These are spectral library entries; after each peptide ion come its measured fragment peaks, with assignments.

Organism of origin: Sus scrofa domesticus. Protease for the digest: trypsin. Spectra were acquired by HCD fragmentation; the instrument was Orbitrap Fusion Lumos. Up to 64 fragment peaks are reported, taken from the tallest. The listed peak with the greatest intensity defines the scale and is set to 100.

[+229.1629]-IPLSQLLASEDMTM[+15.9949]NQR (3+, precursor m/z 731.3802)
120.081 11
141.102 3
175.119 15 y1
198.087 4 int SQ-H2O
216.098 8 int SQ
217.082 3 int SE
220.657 7
230.170 32 cleaved tag
263.201 8
284.124 5
303.177 4 y2
311.710 12
315.259 16 a1
320.223 5
320.715 4
332.108 6 int SED
343.254 78 b1
375.739 11
376.276 10
383.167 4
400.194 5 y3-NH3
417.220 9 y3
426.234 6 int PLSQ
440.307 4 b2
441.286 4
474.242 14
500.258 7 y4-CH4SO
506.318 18
525.396 5 a3
539.318 4 int PLSQL
553.391 39 b3
558.263 5
564.256 4 y4
601.305 11 y5-CH4SO
619.402 22
622.413 28 b4-H2O
640.423 24 b4
657.450 7
665.303 7 y5
714.478 4
740.486 14 a5
750.471 13 b5-H2O
766.470 8
767.474 10
768.481 100 b5
796.343 5 y6
847.372 22 y7-CH4SO
853.571 6 a6
854.381 5
855.385 7
881.566 32 b6
895.532 5
911.370 5 y7
970.411 4
971.411 4
976.414 11 y8-CH4SO
994.649 4 b7
1045.436 4
1063.446 28 y9-CH4SO
1127.444 4 y9
1134.483 24 y10-CH4SO
1138.501 4
1139.502 6
1247.567 5 y11-CH4SO
Confidence in the match: 98%

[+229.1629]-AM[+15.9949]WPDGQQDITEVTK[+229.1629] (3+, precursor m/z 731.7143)
110.071 11
136.076 6
159.091 8 imm W
175.119 14
176.159 6
185.092 6 int PD-CO
186.087 8 int GQ
188.159 6
201.123 16 int VT
203.102 12 int TE-CO
213.087 16 int PD
226.082 7
227.066 14
229.118 6 int DI
230.170 86 cleaved tag
230.177 6
231.097 13 int TE
240.097 6
244.092 16 int QD
248.180 7
269.124 13
270.108 9 int PDG
273.212 6 a1
287.135 10
301.207 22 b1
303.667 7
312.155 7
329.238 6
355.124 6
356.249 8
376.276 74 y1
380.156 12
384.244 30 b2-CH4SO
393.234 6
398.167 9 int PDGQ
400.230 7
430.286 7
448.243 70 b2
477.323 100 y2
516.313 8
542.329 25
570.324 34 b3-CH4SO
576.392 53 y3
606.327 43 a3
634.322 82 b3
641.252 11 int PDGQQD
659.392 7
687.423 7 y4-H2O
705.434 32 y4
782.403 35 b5-CH4SO
788.433 9
806.481 49 y5
839.424 11 b6-CH4SO
846.401 32 b5
856.450 7
860.476 6
903.423 13 b6
939.487 6
967.483 10 b7-CH4SO
1003.486 6 a7
1031.481 15 b7
1088.584 9
1210.566 14 b9-CH4SO
1274.567 7 b9
Confidence in the match: 99%

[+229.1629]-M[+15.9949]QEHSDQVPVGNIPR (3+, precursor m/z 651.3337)
110.071 21 imm H
169.133 11
175.119 16 y1
176.159 11
188.159 9
230.170 100 cleaved tag
247.196 9
255.145 21 y2-NH3
272.171 16 y2
330.233 21
340.190 16
354.187 22
358.229 56
368.193 23 int PVGN
372.189 14
376.276 27
386.186 15 b4(2+)
386.261 10
397.703 9
441.266 9 b2-CH4SO
446.211 15
453.282 10
454.724 6
455.217 39
463.309 12
463.730 18
471.313 20
473.329 97
478.211 7 b6-H2O(2+)
481.276 14 int PVGNI
487.216 27 b6(2+)
495.729 13
510.241 8
519.246 14
528.334 14
542.314 11
551.245 9 b7(2+)
556.320 23 y5
570.308 30 b3-CH4SO
574.376 16
629.382 20
634.307 18 b3
642.882 7
645.414 16
655.388 18 y6
657.377 34
707.367 7 b4-CH4SO
728.414 29
734.430 6
752.441 97 y7
785.435 8
801.467 11
829.462 33
831.477 21
839.484 9
851.509 7 y8
909.426 10 b6-CH4SO
916.531 10
944.560 18
979.567 7 y9
1072.621 8
1126.639 6
1143.661 37
1146.670 14
Confidence in the match: 98%

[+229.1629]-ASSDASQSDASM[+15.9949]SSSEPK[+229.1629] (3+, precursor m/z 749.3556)
110.071 3
153.065 4
154.049 3
171.076 6
175.071 3 int SS
175.119 3
176.159 4
181.588 5
181.595 11
199.070 4
216.097 6 int SQ
230.169 29 cleaved tag
230.177 4
235.074 7 int SM[+15.9949]
237.167 4 y2(2+)
273.212 4 a1
274.103 3 int SDA
291.752 3
301.206 3 b1
304.095 3
309.119 3
313.114 3
343.126 3
365.681 10
373.117 3
374.687 7
376.275 23 y1
386.259 3
388.239 9 b2
405.490 3
429.710 5
472.325 4
473.228 4
473.328 100 y2
480.219 3
547.750 3
584.361 5 y3-H2O
590.297 67 b4
602.370 6 y3
661.334 37 b5
685.368 3
689.401 11 y4
717.342 4
720.370 6
730.356 10 b6-H2O
738.284 3
765.392 3
775.470 4
776.433 12 y5
845.458 3 y6-H2O
848.429 5 a7
863.465 19 y6
876.423 19 b7
946.498 3 y7-CH4SO
963.458 6 b8
1033.534 4 y8-CH4SO
1060.467 7 b9-H2O
1078.484 26 b9
1149.518 8 b10
1218.541 4 b11-H2O
1236.546 3 b11
1294.404 3
1351.630 3
1507.336 3
Confidence in the match: 99%

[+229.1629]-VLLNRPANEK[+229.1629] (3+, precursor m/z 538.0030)
110.071 13
136.075 5
141.102 4
158.092 4
159.091 4
169.097 5
175.119 17
176.159 7
186.153 4
188.159 10
229.166 4
230.170 100 cleaved tag
248.180 8
254.124 5
301.243 13 a1
312.177 5
315.259 5
329.238 23 b1
343.254 8
358.229 5
359.213 5
367.229 6
376.276 37 y1
392.185 6
399.281 4
413.279 7 b5(2+)
414.327 4 a2
442.322 32 b2
447.313 7
457.297 4
473.329 5
487.307 5 y2-H2O
505.318 12 y2
533.304 3
555.407 14 b3
586.343 4
610.376 7
619.361 15 y3
627.872 10
630.357 6
642.385 11 y9(2+)
669.449 8 b4
686.476 8
690.398 11 y4
691.919 6
718.925 6
719.425 7
727.437 31
727.938 36
733.430 4
783.363 4
787.450 26 y5
808.523 11 b5-NH3
844.355 4
917.483 3
917.554 7
921.556 4
1097.608 5
1125.636 5
1225.703 4
1278.715 5
1295.740 15
1297.739 11
1299.743 7
Confidence in the match: 99%

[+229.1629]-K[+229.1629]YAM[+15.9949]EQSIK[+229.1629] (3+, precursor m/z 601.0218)
110.071 9
173.149 5
175.119 16
176.159 8
188.159 10
230.170 100 cleaved tag
230.177 7
247.197 5
248.180 5
273.212 6
280.220 20
294.217 10 b1(2+)
330.234 7
358.229 14
359.213 5
361.752 49
375.749 16 b2(2+)
376.276 65 y1
397.270 23
411.268 25 b3(2+)
433.297 6
452.786 10
488.256 7
489.360 18 y2
490.302 8
503.310 17
505.318 7
517.307 14
525.821 11
544.366 7
551.009 14
567.340 10
568.843 17
574.014 10
576.391 30 y3
579.688 66 prec-CH4SO(3+)
581.338 20
586.340 17
587.428 9 b1
610.855 7
615.403 7
615.849 7
624.853 16
657.377 7
672.388 5
687.424 8 y4-NH3
704.450 12 y4
722.496 5 a2
747.443 7
754.447 7
779.460 7
781.957 7
789.967 22
790.466 43
821.529 8 b3
833.493 9 y5
916.529 10 y6-CH4SO
987.566 7 y7-CH4SO
1033.608 6 b5-CH4SO
1043.607 9
1150.629 9 y8-CH4SO
1248.698 5 b7-CH4SO
1420.797 6
1422.794 9
Confidence in the match: 99%